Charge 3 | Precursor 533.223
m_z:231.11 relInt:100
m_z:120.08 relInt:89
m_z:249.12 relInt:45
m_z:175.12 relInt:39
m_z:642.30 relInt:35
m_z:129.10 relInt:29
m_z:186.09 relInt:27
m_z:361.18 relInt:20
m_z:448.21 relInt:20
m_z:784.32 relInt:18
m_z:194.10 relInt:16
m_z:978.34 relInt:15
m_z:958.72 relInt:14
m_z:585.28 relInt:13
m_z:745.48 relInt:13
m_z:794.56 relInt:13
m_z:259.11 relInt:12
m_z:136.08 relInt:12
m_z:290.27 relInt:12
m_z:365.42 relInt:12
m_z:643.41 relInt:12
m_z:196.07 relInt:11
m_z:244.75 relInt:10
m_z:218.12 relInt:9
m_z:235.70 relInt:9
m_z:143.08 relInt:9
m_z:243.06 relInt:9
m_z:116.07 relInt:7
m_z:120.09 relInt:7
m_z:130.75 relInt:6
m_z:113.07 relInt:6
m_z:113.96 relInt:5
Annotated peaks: {"120.08": "imm. F", "175.12": "y1", "249.12": "a2", "259.11": "b2-H2O", "361.18": "y3", "448.21": "y4", "642.30": "y6"}
Top candidate: EFSTNETM(ox)GHSADR, probability 90%
Molecular formula: C63H96N20O27S | Cleavages seen: 4 of 13 | Protein: Trifunctional enzyme subunit beta, mitochondrial (Hadhb, Q99JY0) | Position in protein: 217-230 | Taxon: Mus musculus | Peptide ends: one end was not made by the enzyme | Residues the ladder does not order: E1-M8, G9-H10, A12-D13

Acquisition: The analysed material came from Mus musculus. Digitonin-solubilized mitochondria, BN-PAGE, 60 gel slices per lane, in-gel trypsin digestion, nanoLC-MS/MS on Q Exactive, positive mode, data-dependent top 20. Experimental condition: material: heart mitochondria; extract: digitonin, BN-PAGE gel slices. Proteins were proteolysed with trypsin. Acquisition instrument: Q Exactive. Note that fragments of known charge are reported as if singly charged.